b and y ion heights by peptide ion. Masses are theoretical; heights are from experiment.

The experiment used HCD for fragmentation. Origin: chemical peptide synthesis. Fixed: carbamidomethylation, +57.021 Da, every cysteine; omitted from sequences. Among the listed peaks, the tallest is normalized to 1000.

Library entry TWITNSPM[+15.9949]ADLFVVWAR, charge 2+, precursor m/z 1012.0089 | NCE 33
```text
> 175.119 : 1000 (y1)
> 246.156 : 126 (y2)
> 288.134 : 996 (b2)
> 432.235 : 297 (y3)
> 503.279 : 68 (y8++)
> 531.304 : 211 (y4)
> 660.842 : 89 (y11++)
> 777.441 : 109 (y6)
> 890.525 : 242 (y7)
> 1005.552 : 135 (y8)
> 1076.589 : 106 (y9)
```

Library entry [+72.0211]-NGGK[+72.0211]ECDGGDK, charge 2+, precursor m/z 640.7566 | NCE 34
```text
> 147.113 : 1000 (y1)
> 187.071 : 537 (b1)
> 244.093 : 687 (b2)
> 510.190 : 816 (b9++)
> 567.704 : 897 (b10++)
> 962.352 : 509 (b8)
```

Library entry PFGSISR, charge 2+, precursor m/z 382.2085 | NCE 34
```text
> 175.119 : 615 (y1)
> 245.128 : 256 (b2)
> 262.151 : 63 (y2)
> 302.150 : 21 (b3)
> 375.235 : 71 (y3)
> 462.267 : 72 (y4)
> 502.266 : 44 (b5)
> 519.289 : 880 (y5)
> 666.357 : 1000 (y6)
```

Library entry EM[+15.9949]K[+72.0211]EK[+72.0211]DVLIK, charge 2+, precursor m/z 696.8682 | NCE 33
```text
> 147.113 : 850 (y1)
> 260.197 : 677 (y2)
> 277.085 : 131 (b2)
> 373.281 : 639 (y3)
> 472.349 : 336 (y4)
> 477.201 : 91 (b3)
> 558.829 : 187 (y8++)
> 587.376 : 586 (y5)
> 632.347 : 97 (y9++)
> 787.492 : 672 (y6)
> 916.535 : 1000 (y7)
> 1020.455 : 62 (b7)
> 1116.651 : 890 (y8)
```

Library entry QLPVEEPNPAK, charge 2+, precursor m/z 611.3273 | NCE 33
```text
> 147.113 : 1000 (y1)
> 218.150 : 120 (y2)
> 242.150 : 71 (b2)
> 339.203 : 843 (b3)
> 438.271 : 72 (b4)
> 526.298 : 102 (y5)
> 567.314 : 185 (b5)
> 696.356 : 144 (b6)
```

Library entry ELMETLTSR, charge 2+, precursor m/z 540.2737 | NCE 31
```text
> 175.119 : 385 (y1)
> 238.645 : 14 (y4++)
> 243.134 : 566 (b2)
> 262.151 : 208 (y2)
> 289.169 : 9 (y5++)
> 363.199 : 726 (y3)
> 374.174 : 67 (b3)
> 476.283 : 463 (y4)
> 577.330 : 860 (y5)
> 706.373 : 955 (y6)
> 837.413 : 1000 (y7)
> 950.498 : 60 (y8)
```

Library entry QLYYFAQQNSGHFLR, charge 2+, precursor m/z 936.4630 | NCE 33
```text
> 175.119 : 174 (y1)
> 242.150 : 454 (b2)
> 288.203 : 105 (y2)
> 405.213 : 537 (b3)
> 435.271 : 173 (y3)
> 568.277 : 44 (b4)
> 572.330 : 97 (y4)
> 579.294 : 59 (y10++)
> 629.352 : 147 (y5)
> 652.828 : 41 (y11++)
> 715.345 : 24 (b5)
> 716.384 : 169 (y6)
> 734.360 : 27 (y12++)
> 786.382 : 20 (b6)
> 815.892 : 38 (y13++)
> 830.427 : 308 (y7)
> 958.485 : 493 (y8)
> 1086.544 : 569 (y9)
> 1157.581 : 1000 (y10)
> 1304.649 : 900 (y11)
> 1467.713 : 528 (y12)
> 1630.776 : 400 (y13)
```

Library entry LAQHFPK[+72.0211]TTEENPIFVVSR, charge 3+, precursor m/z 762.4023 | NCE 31
```text
> 175.119 : 508 (y1)
> 185.128 : 91 (b2)
> 262.151 : 87 (y2)
> 313.187 : 30 (b3)
> 360.724 : 8 (y6++)
> 361.219 : 255 (y3)
> 409.250 : 260 (y7++)
> 447.745 : 74 (b7++)
> 450.246 : 64 (b4)
> 460.288 : 200 (y4)
> 597.314 : 382 (b5)
> 607.356 : 591 (y5)
> 613.314 : 135 (b10++)
> 677.836 : 57 (b11++)
> 694.367 : 83 (b6)
> 720.440 : 198 (y6)
> 734.857 : 23 (b12++)
> 783.383 : 74 (b13++)
> 817.493 : 1000 (y7)
> 894.483 : 258 (b7)
> 931.536 : 144 (y8)
> 995.531 : 55 (b8)
> 1051.039 : 16 (y17++)
> 1060.579 : 194 (y9)
> 1096.579 : 26 (b9)
> 1189.621 : 35 (y10)
> 1225.621 : 41 (b10)
> 1354.664 : 6 (b11)
> 1468.707 : 45 (b12)
```

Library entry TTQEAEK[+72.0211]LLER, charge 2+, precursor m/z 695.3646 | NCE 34
```text
> 175.119 : 573 (y1)
> 203.103 : 228 (b2)
> 304.162 : 168 (y2)
> 331.161 : 70 (b3)
> 417.246 : 306 (y3)
> 460.204 : 55 (b4)
> 530.330 : 398 (y4)
> 730.446 : 445 (y5)
> 859.488 : 532 (y6)
> 930.525 : 1000 (y7)
> 1059.568 : 956 (y8)
> 1187.627 : 515 (y9)
```